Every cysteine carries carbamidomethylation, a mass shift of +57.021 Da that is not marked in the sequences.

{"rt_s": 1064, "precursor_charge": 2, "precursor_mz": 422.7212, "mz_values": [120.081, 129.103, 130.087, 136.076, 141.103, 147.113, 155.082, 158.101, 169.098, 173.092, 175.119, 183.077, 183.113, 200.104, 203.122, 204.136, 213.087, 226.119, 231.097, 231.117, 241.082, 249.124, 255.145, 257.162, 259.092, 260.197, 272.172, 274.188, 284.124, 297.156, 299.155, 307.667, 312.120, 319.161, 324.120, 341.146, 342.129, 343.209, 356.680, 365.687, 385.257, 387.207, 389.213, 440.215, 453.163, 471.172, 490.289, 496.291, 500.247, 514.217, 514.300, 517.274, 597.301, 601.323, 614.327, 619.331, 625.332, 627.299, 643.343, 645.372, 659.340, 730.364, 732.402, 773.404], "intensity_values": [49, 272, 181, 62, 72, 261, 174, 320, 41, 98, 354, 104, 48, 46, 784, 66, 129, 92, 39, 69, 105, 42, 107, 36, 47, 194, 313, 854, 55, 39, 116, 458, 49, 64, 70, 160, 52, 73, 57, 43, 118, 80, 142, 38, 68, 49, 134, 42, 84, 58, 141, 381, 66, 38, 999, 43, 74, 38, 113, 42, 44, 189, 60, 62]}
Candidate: MVPQDVR
Certainty: very high, 98%
Mods: none
Mass error: +0.7 ppm
Backbone bonds with an ion: 5 of 6
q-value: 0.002
Observed mass: 843.428 Da
Fragment annotation:
| m/z | ion |
|---|---|
| 614.33 | y5 |
| 274.19 | y2 |
| 203.12 | a2 |
| 307.67 | y5²⁺ |
| 517.27 | y4 |
| 175.12 | y1 |
| 341.15 | int PQD |
| 389.21 | y3 |
| 299.16 | y5-NH3²⁺ |
| 226.12 | int PQ |
| 500.25 | y4-NH3 |
| 231.12 | b2 |
| 597.30 | y5-NH3 |
| 440.22 | int VPQD |
| 257.16 | y2-NH3 |

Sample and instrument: Sample: Moorella thermoacetica ATCC 39073. Experimental condition: strain: ATCC 39073. Enzyme: trypsin. The peptide ions were fragmented by HCD; the mass spectrometer was Orbitrap Fusion Lumos.